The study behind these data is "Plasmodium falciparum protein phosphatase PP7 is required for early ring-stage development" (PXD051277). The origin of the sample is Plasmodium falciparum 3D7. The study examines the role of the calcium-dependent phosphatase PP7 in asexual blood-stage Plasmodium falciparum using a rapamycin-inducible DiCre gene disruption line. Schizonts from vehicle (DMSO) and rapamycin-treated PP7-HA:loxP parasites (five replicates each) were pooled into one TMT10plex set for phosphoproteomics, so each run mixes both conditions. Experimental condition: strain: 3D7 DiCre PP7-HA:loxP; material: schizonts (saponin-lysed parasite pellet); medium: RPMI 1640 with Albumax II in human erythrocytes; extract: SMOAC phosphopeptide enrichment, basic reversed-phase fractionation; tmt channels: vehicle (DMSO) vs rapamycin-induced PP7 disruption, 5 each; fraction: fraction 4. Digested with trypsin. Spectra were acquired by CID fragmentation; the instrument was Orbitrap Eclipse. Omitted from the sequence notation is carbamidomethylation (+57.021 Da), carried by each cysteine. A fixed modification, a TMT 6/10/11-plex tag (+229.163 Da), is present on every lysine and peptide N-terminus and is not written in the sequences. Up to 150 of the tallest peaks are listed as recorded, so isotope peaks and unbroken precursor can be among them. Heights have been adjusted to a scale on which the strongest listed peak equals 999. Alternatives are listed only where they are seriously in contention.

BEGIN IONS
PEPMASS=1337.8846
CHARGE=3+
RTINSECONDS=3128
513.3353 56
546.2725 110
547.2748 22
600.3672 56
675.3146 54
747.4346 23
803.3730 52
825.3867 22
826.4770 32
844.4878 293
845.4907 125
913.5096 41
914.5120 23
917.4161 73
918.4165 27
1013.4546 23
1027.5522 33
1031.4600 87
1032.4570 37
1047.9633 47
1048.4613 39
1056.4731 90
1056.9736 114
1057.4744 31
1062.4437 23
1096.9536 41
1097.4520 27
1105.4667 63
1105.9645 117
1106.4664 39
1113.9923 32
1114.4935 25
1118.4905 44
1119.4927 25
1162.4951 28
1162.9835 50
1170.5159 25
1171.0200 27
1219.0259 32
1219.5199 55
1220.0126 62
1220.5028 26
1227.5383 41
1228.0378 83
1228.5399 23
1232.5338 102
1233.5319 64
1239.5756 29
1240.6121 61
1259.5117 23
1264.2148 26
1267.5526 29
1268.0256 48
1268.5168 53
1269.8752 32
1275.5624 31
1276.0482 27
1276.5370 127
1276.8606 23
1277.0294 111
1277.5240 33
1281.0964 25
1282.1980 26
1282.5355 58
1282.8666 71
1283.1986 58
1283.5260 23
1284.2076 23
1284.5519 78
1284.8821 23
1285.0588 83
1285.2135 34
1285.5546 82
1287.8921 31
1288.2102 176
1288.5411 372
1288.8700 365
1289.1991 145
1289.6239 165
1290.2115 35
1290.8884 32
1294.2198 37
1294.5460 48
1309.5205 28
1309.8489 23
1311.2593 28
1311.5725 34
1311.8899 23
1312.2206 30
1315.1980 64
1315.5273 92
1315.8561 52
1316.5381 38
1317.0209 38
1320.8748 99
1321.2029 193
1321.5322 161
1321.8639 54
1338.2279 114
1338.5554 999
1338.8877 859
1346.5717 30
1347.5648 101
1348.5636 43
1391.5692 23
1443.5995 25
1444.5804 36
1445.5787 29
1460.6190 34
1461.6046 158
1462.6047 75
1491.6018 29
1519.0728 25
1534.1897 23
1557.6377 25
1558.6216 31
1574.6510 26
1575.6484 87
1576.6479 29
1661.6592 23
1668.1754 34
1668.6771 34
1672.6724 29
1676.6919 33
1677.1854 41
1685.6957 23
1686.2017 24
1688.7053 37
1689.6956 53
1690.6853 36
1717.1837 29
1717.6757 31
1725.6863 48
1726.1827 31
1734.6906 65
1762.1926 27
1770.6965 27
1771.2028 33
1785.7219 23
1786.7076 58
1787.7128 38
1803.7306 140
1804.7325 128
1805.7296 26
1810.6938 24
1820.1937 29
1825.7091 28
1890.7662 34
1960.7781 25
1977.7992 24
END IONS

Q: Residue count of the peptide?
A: It has 31 residues.

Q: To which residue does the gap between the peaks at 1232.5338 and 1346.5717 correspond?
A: That is a gap of 114.0379, so it matches asparagine (N) (residue mass 114.0429).

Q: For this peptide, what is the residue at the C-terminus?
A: Lysine (K).

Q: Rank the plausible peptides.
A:
1. NSDEQNNSNNNNNNSSSSNFCSNNNS[Phospho]PFSHK (very high)

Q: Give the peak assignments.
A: 513.3353 is y2, 600.3672 is y3, 747.4346 is y4, 844.4878 is y5, 1239.5756 is y8, 1105.4667 is y17 2+, 1276.5370 is y20 2+, 546.2725 is b3, 675.3146 is b4, 803.3730 is b5, 917.4161 is b6, 1031.4600 is b7, 1118.4905 is b8, 1232.5338 is b9, 1346.5717 is b10, 1460.6190 is b11, 1574.6510 is b12, 1688.7053 is b13, 826.4770 is y5-H2O, 913.5096 is y6-H3PO4, 1027.5522 is y7-H3PO4, 825.3867 is y12-H3PO4 2+, 1056.4731 is y17-H3PO4 2+, 1096.9536 is y17-NH3 2+, 1170.5159 is y19-H3PO4 2+, 1227.5383 is y20-H3PO4 2+, 1284.5519 is y21-H3PO4 2+, 1825.7091 is y30-H2O 2+, 1013.4546 is b7-H2O, 1557.6377 is b12-NH3, 1785.7219 is b14-NH3, 547.2748 is b3 isotope, 845.4907 is y5 isotope, 914.5120 is y6-H3PO4 isotope, 918.4165 is b6 isotope, 1032.4570 is b7 isotope, 1056.9736 is y17-H3PO4 2+ isotope, 1057.4744 is y17-H3PO4 2+ 2nd isotope, 1097.4520 is y17-NH3 2+ isotope, 1105.9645 is y17 2+ isotope, 1106.4664 is y17 2+ 2nd isotope, 1119.4927 is b8 isotope, 1171.0200 is y19-H3PO4 2+ isotope, 1228.0378 is y20-H3PO4 2+ isotope, 1228.5399 is y20-H3PO4 2+ 2nd isotope, 1233.5319 is b9 isotope, 1277.0294 is y20 2+ isotope, 1277.5240 is y20 2+ 2nd isotope, 1285.0588 is y21-H3PO4 2+ isotope, 1285.5546 is y21-H3PO4 2+ 2nd isotope, 1689.6956 is b13 isotope, 1690.6853 is b13 2nd isotope

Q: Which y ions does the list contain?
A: y2, y3, y4, y5, y8, y17 and y20.

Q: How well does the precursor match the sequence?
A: Error in ppm: -4.8 (calculated m/z 1337.8910).

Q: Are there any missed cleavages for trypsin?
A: Zero missed sites.